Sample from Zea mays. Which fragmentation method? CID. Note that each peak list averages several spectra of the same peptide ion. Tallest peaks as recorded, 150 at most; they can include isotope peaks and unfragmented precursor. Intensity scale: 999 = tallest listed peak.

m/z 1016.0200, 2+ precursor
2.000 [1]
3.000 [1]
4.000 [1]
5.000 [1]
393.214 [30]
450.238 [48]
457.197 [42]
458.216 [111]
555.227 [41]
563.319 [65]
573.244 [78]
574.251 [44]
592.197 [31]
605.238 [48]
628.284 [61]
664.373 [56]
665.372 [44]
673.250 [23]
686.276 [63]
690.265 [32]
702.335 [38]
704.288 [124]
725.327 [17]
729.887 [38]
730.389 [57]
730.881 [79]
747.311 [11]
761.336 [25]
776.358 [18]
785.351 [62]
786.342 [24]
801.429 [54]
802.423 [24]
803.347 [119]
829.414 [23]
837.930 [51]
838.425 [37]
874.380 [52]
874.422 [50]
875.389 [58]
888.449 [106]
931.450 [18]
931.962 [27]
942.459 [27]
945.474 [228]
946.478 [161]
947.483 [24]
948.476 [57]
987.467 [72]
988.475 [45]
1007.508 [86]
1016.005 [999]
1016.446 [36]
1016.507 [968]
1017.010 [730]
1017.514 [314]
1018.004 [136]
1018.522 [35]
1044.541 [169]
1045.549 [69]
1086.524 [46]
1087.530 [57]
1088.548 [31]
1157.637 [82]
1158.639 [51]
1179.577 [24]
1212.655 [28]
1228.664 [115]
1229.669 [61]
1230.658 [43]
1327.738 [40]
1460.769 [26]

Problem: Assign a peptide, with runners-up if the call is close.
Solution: GLDATDMVALVGSHTIGFAR (99%)

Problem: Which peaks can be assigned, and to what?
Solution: 393.214 -> y3, 450.238 -> y4, 458.216 -> b5, 555.227 -> b6-H2O, 563.319 -> y5, 573.244 -> b6, 574.251 -> b6 M+1, 664.373 -> y6, 665.372 -> y6 M+1, 686.276 -> b7-H2O, 704.288 -> b7, 729.887 -> y14^2, 730.389 -> y14^2 M+1, 730.881 -> y14^2 M+2, 785.351 -> b8-H2O, 786.342 -> b8-H2O M+1, 801.429 -> y7, 802.423 -> y7 M+1, 803.347 -> b8, 829.414 -> y16-NH3^2, 837.930 -> y16^2, 838.425 -> y16^2 M+1, 874.380 -> b9, 888.449 -> y8, 945.474 -> y9, 946.478 -> y9 M+1, 947.483 -> y9 M+2, 987.467 -> b10, 988.475 -> b10 M+1, 1007.508 -> precursor-NH3^2, 1016.005 -> precursor^2, 1016.507 -> precursor^2 M+1, 1017.010 -> precursor^2 M+2, 1017.514 -> precursor^2 M+3, 1044.541 -> y10, 1045.549 -> y10 M+1, 1086.524 -> b11, 1087.530 -> b11 M+1, 1088.548 -> b11 M+2, 1157.637 -> y11, 1158.639 -> y11 M+1, 1228.664 -> y12, 1229.669 -> y12 M+1, 1230.658 -> y12 M+2, 1327.738 -> y13

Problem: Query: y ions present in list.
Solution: y3, y4, y5, y6, y7, y8, y9, y10, y11, y12, y13, y14 and y16.

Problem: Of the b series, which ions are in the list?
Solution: b5, b6, b7, b8, b9, b10 and b11.

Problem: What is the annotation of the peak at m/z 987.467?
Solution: The ion at m/z 987.467 is b10, corresponding to the first 10 residues (GLDATDMVAL), charge 1+.